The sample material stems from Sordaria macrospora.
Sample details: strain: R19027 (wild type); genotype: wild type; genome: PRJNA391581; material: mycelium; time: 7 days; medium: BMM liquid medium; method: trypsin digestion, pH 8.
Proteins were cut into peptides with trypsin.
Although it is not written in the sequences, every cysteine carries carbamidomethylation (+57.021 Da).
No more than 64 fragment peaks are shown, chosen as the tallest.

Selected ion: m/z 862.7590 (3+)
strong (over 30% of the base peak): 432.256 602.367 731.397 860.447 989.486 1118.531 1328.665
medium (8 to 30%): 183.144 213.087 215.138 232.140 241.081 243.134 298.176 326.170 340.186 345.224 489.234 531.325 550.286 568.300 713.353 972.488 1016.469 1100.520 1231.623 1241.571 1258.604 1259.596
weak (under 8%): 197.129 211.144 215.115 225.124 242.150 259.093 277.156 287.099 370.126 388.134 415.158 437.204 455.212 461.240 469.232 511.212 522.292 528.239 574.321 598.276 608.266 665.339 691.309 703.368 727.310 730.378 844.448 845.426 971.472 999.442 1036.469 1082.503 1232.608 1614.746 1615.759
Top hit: ELPDIYLQDGNPIEEEEAVSLGR
Reliability: 99%
PTMs: none
Error: +2.1 ppm
Share of listed intensity explained: 84%
Protein: SNF2 protein (SMACR_05323, A0A8S8ZZ32)
Species: Sordaria macrospora
Neutral mass: 2585.255 Da
Stretches of unproven order: E1-L2, Y6-L7, D9-N11, G22-R23
Peak identities: y2 = 232.140, y3 = 345.224, y4 = 432.256, y5 = 531.325, y6 = 602.367, y7 = 731.397, y8 = 860.447, y9 = 989.486, y10 = 1118.531, y11 = 1231.623, y12 = 1328.665, y15 = 1614.746, b2 = 243.134, b3 = 340.186, b4 = 455.212, b5 = 568.300, b7 = 844.448, b8 = 972.488, b11 = 1258.604, y2-NH3 = 215.115, y9-H2O = 971.472, y10-H2O = 1100.520, b2-H2O = 225.124, b4-H2O = 437.204, b5-H2O = 550.286, b6-H2O = 713.353, b11-NH3 = 1241.571, a2 = 215.138, internal LP = 211.144, internal PD = 213.087, internal EE-H2O = 241.081, internal LQ = 242.150, internal EE = 259.093, internal IY = 277.156, internal DGN = 287.099, internal LPD = 326.170, internal EEE-H2O = 370.126, internal EEE = 388.134, internal QDGN = 415.158, internal PIEE = 469.232, internal PDIY = 489.234, internal PIEEE = 598.276, internal PIEEEE = 727.310, internal PDIYLQ = 730.378, y15+i = 1615.759